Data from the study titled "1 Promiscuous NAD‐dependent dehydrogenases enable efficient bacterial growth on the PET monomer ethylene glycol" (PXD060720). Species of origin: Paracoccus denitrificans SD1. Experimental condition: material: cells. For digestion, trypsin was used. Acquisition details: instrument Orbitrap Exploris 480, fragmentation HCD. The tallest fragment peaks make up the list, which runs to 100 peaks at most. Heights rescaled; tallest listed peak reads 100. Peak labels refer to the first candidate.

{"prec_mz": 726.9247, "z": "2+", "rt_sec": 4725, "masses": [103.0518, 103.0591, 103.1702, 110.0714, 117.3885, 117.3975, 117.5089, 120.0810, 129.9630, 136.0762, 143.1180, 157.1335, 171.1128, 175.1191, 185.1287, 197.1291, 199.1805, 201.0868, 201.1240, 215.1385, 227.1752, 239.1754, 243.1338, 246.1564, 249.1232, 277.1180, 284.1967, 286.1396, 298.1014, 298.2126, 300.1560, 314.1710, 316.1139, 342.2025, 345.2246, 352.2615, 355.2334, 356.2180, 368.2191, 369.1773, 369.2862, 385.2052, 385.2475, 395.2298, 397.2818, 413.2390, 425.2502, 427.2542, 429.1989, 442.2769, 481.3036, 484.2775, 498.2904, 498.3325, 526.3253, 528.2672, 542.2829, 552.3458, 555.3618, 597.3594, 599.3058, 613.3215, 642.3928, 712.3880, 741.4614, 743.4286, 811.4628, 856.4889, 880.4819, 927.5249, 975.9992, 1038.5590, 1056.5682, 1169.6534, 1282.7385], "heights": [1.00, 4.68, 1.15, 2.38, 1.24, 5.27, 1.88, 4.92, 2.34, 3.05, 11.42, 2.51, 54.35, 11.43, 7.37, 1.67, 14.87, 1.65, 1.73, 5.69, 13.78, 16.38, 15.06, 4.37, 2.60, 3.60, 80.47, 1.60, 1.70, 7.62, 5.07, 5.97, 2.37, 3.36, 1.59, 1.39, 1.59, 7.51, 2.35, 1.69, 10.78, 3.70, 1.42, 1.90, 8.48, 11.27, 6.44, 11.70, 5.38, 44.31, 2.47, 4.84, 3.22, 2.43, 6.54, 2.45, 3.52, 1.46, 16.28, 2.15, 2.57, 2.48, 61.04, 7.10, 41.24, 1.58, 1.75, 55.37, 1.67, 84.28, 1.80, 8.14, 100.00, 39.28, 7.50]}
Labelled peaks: y1+ 175.1191, y2+ 246.1564, y3+ 345.2246, y4+ 442.2769, y5+ 555.3618, y6+ 642.3928, y7+ 741.4614, y8+ 856.4889, y9+ 927.5249, y10+ 1056.5682, y11+ 1169.6534, y12+ 1282.7385, b2+ 171.1128, b3+ 284.1967, b4+ 397.2818, b5+ 526.3253, b6+ 597.3594, b7+ 712.3880, b8+ 811.4628, y4-NH3+ 425.2502, y10-H2O+ 1038.5590, b9-H2O+ 880.4819, a2+ 143.1180, a4+ 369.2862, a5+ 498.3325, int AL-CO 157.1335, int AL 185.1287, int PV 197.1291, int LL-CO 199.1805, int EA 201.0868, int SL 201.1240, int LE-CO 215.1385, int LL 227.1752, int LE 243.1338, int ADV 286.1396, int EAD-H2O 298.1014, int ALL 298.2126, int LEA 314.1710, int EAD 316.1139, int LLE 356.2180, int ALLE 427.2542, int LEAD 429.1989
Suggested sequence: VALLEADVSLPVAR
Probability: 0.99
Calculated monoisotopic mass: 1451.8348 Da; Mass error: +0.0 ppm; Protein: Signal recognition particle protein (ffh, A1B8V0); Measured neutral mass: 1451.835 Da